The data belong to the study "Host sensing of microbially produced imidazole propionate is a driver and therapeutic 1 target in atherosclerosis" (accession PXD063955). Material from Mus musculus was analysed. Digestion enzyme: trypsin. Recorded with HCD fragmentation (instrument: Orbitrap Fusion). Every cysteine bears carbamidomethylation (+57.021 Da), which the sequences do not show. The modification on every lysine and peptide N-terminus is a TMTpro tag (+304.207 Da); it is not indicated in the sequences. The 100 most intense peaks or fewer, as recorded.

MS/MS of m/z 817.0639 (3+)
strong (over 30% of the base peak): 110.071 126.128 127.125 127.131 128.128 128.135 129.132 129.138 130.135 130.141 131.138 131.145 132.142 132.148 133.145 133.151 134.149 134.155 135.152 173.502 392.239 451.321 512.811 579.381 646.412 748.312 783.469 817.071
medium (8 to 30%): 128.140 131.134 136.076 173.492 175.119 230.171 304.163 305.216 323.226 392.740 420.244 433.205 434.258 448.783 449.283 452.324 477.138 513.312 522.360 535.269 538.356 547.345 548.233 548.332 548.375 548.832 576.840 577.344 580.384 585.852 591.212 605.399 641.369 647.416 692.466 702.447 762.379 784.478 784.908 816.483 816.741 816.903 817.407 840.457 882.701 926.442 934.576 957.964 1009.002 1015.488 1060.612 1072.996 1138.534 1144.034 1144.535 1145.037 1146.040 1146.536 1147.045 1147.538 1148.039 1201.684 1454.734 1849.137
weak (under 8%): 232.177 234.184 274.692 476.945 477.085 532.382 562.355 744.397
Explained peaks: 175.12 = y1 +R | 304.16 = y2 +E | 433.21 = y3 +E | 548.23 = y4 +D | 748.31 = y6 +AE | 762.38 = y10^2 | 957.96 = y13^2 +LYD | 1015.49 = y14^2 +D | 420.24 = b1 +D | 535.27 = b2 +D | 926.44 = b5 +LYD | 744.40 = b7^2 +EK | 1009.00 = b12^2 | 817.07 = p^3 | 136.08 = Y immonium | 305.22 = cleaved tag | 126.13 = reporter ion | 127.13 = reporter ion | 127.13 = reporter ion | 128.13 = reporter ion | 128.14 = reporter ion | 128.14 = reporter ion | 129.13 = reporter ion | 129.14 = reporter ion | 130.14 = reporter ion | 130.14 = reporter ion | 131.13 = reporter ion | 131.14 = reporter ion | 131.15 = reporter ion | 132.14 = reporter ion | 132.15 = reporter ion | 133.15 = reporter ion | 133.15 = reporter ion | 134.15 = reporter ion | 134.16 = reporter ion | 135.15 = reporter ion | 817.41 = p^3 isotope
Matches:
1. DDLYDEKVDAEDEER | highly likely, 90%
PTMs: only the fixed ones | Calculated monoisotopic mass: 2448.1789 Da | Error: -3.7 ppm | Explained intensity: 56% | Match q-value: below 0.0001 | Protein match: Pre-rRNA-processing protein TSR1 homolog (Tsr1, Q5SWD9) | Residues: 455-469 | Organism: Mus musculus | Order not fixed by the main ion series: L3-D5, E6-K7, V8-D9, A10-E11